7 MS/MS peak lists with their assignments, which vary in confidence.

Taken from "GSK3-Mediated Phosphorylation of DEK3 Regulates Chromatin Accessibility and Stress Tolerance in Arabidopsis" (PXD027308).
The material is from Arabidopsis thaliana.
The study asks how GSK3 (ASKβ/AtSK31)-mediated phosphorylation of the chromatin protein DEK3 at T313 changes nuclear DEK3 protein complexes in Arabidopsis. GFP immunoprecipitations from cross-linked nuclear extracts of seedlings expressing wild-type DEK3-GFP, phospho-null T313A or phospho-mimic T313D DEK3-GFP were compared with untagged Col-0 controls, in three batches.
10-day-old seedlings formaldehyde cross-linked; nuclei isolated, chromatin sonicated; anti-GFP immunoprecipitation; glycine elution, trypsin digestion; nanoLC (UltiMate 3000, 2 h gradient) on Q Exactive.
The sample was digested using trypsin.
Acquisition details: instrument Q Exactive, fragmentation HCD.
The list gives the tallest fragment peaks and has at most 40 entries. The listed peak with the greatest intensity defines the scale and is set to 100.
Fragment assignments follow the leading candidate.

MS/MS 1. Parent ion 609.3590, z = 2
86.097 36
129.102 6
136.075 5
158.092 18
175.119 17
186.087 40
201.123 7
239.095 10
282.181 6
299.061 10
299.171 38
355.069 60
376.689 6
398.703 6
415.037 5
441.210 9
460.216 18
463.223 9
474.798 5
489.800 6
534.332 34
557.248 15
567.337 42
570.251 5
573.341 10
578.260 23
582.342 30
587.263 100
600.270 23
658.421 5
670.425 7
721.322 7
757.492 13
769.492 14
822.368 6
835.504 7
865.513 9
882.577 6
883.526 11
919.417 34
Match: unidentified

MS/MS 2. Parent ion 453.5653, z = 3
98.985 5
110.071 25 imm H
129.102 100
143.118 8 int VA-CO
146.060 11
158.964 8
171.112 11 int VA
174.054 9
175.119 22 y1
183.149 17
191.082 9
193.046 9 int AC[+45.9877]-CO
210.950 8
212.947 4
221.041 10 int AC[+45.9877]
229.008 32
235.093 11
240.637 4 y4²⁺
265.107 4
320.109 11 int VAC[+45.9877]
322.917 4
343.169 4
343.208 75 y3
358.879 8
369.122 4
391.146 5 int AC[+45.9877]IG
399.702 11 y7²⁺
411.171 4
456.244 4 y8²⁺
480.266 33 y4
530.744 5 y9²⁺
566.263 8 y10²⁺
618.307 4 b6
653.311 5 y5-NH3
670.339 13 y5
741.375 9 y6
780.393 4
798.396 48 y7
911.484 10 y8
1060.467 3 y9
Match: KVAC[+45.9877]IGAW[+3.9949]HPAR
Confidence: 0.40
Competing matches: something else 0.60

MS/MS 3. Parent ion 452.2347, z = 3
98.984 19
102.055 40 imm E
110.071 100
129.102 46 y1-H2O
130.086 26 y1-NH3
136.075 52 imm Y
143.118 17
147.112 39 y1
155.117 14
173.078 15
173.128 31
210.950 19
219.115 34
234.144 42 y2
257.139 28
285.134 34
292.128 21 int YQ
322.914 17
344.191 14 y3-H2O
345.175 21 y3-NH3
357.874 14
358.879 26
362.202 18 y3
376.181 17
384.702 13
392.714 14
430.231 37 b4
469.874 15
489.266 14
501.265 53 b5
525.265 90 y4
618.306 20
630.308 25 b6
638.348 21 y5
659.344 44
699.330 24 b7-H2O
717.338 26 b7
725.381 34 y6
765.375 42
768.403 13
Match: SK[Methyl]AEAESLYQSK
Confidence: 0.55
Competing matches: SKAE[Methyl]AESLYQSK 0.30; something else 0.15
From protein: Keratin, type II cytoskeletal 1 (KRT1, P04264) | Species: Homo sapiens

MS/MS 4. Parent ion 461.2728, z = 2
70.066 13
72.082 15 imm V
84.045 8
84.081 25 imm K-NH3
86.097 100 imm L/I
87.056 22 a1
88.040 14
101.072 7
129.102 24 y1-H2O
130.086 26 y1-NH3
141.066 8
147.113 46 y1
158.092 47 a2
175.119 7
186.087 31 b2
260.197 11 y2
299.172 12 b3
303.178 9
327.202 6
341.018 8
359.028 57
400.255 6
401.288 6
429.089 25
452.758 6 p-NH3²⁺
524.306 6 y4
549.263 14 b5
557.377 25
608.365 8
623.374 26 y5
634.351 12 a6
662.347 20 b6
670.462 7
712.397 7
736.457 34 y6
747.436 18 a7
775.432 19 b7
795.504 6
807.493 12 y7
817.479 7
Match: NAIVEILK, carrying a sodium ion in place of a proton (+21.982 Da) at an undetermined site
Confidence: 0.90

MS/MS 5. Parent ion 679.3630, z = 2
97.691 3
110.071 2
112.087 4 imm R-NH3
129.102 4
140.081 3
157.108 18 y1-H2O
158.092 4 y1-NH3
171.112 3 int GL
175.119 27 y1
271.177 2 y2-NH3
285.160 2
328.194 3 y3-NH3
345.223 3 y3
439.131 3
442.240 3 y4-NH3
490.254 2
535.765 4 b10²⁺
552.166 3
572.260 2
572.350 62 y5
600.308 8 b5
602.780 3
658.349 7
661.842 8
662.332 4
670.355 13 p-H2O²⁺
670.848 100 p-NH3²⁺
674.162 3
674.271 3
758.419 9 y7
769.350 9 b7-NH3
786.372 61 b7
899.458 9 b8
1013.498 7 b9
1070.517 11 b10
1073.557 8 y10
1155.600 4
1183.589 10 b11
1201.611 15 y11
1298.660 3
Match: RQSVEADINGLR
Confidence: 0.99
From protein: Keratin, type I cytoskeletal 10 (KRT10, P13645) | Species: Homo sapiens | Specificity: one end was not made by the enzyme | Residues whose order the peaks leave open: S3-E5, A6-D7

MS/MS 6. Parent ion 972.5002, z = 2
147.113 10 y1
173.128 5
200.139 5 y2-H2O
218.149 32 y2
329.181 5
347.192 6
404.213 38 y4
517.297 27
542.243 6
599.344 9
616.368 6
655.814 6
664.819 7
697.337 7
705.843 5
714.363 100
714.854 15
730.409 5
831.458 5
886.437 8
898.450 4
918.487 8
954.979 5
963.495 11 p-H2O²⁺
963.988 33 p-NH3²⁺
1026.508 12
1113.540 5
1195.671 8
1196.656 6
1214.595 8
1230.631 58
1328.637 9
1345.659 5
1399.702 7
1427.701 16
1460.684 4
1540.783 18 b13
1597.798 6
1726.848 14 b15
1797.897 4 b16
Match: KYTEVKPALKNMVDAAK, carrying a calcium ion in place of two protons (+37.947 Da) at an undetermined site
Confidence: 0.20
Competing matches: FSRKPPYSRLDYTDAK 0.10; something else 0.70

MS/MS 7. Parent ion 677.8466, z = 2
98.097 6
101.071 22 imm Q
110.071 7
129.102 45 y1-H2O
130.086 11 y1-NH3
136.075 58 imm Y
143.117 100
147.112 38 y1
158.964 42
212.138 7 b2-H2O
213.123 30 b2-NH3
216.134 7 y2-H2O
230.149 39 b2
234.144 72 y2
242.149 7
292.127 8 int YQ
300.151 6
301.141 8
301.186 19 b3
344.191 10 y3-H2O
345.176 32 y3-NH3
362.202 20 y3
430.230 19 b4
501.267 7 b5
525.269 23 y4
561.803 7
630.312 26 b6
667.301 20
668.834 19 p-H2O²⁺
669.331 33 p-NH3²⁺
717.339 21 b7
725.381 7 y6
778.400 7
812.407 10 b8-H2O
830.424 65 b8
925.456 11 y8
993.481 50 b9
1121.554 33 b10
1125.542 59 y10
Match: SK[Methyl]AEAESLYQSK
Confidence: 0.90
From protein: Keratin, type II cytoskeletal 1 (KRT1, P04264) | Species: Homo sapiens | Residues whose order the peaks leave open: S1-K2